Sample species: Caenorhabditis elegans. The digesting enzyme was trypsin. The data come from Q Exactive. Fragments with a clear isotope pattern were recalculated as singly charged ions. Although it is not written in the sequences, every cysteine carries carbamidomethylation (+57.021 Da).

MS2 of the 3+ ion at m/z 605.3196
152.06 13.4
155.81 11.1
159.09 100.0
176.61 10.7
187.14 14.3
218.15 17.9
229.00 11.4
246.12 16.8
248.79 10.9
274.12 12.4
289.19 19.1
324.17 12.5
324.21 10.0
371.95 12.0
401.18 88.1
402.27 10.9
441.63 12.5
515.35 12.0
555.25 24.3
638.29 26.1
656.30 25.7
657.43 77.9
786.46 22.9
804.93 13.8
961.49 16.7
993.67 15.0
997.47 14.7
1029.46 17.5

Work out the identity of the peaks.
W immonium 159.09 | b3 401.18 | y7 657.43 | b6-H2O 638.29 | b6 656.30 | b5 555.25 | y8 786.46 | y3 289.19 | y2 218.15 | internal SW-CO 246.12 | internal SW 274.12 | y5 515.35 | y4 402.27

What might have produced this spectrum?
REDPGTVSWEAALLAAK, 99%

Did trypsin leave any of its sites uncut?
n = 1; after R1.

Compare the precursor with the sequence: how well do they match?
A theoretical m/z of 605.3196 puts the error at 0.0 ppm.